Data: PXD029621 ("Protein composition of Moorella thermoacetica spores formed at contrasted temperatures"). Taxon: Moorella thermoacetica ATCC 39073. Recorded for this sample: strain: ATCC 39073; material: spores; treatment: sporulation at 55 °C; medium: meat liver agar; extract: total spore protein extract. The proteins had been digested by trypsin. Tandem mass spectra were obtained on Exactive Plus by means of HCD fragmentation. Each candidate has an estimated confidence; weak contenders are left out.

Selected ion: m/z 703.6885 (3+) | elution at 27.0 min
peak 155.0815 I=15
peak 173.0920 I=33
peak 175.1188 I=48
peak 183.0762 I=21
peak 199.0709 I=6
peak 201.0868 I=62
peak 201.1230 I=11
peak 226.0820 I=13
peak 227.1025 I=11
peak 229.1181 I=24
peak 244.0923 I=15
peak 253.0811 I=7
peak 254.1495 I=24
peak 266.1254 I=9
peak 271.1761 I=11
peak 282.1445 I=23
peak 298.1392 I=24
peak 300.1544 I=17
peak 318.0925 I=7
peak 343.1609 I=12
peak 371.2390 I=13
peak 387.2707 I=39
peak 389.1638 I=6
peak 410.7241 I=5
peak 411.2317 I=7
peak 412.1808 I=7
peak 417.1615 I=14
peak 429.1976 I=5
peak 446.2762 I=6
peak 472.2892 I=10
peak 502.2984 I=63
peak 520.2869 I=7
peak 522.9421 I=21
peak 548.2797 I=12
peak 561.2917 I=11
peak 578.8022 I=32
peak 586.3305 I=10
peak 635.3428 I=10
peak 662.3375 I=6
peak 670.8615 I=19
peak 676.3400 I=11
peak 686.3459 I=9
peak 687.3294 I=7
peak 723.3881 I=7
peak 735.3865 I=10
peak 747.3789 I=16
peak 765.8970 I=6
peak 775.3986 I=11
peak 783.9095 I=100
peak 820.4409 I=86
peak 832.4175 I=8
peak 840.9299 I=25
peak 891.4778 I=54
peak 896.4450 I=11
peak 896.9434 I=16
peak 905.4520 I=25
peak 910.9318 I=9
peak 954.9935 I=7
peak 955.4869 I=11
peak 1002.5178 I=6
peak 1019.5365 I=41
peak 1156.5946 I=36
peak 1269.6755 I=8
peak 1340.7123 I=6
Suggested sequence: EAVENPEALHQAPHNTPVR
Estimated probability: 0.99
PTMs: none
Monoisotopic mass: 2108.0399 Da
Explained intensity: 76%
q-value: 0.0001
Protein's organism: Moorella thermoacetica
Measured neutral mass: 2108.044 Da
Peak identities: a2 (173.0920); y1 (175.1188); b2-H2O (183.0762); b2 (201.0868); internal VE-CO (201.1230); internal EN-H2O (226.0820); internal PE (227.1025); internal VE (229.1181); internal EN (244.0923); internal HQ (266.1254); b3-H2O (282.1445); internal PEA (298.1392); b3 (300.1544); internal VEN (343.1609); y3 (371.2390); y7^2 (410.7241); internal NPEA (412.1808); b4 (429.1976); y4 (472.2892); internal PEALH (548.2797); y10^2 (578.8022); y5 (586.3305); y11^2 (635.3428); y12^2 (670.8615); internal PEALHQ (676.3400); y6 (723.3881); y13^2 (735.3865); y14-NH3^2 (775.3986); y14^2 (783.9095); y7 (820.4409); y15-NH3^2 (832.4175); y15^2 (840.9299); y8 (891.4778); y16-H2O^2 (896.4450); y16-NH3^2 (896.9434); y16^2 (905.4520); y17^2 (954.9935); y17^2 M+1 (955.4869); y9-NH3 (1002.5178); y9 (1019.5365); y10 (1156.5946); y11 (1269.6755); y12 (1340.7123)